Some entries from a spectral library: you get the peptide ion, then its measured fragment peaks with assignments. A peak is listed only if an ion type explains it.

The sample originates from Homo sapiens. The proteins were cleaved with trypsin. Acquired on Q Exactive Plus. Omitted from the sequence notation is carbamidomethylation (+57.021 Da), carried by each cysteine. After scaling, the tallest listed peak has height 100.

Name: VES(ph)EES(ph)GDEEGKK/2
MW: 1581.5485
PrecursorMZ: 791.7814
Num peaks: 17
129.102 47 y1-H2O
130.087 15 y1-NH3
147.113 43 y1
201.123 41 a2
229.118 31 b2
275.208 8 y2
298.139 43 b3-H3PO4
332.231 39 y3
427.180 19 b4-H3PO4
461.271 23 y4
556.223 11 b5-H3PO4
590.313 39 y5
628.735 100 y11-H3PO4²⁺
742.793 70 precursor-H3PO4²⁺
762.364 45 y7
831.382 31 y8-H3PO4
960.422 42 y9-H3PO4
Confidence: 99%

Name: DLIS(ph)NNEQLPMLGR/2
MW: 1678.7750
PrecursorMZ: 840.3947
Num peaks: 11
175.119 3 y1
201.123 16 a2
232.140 20 y2
345.224 8 y3
573.316 100 y5
686.399 21 y6
768.350 6 b7-H3PO4
814.457 15 y7
943.501 11 y8
1057.544 11 y9
1240.607 18 y11-H3PO4
Confidence: 99%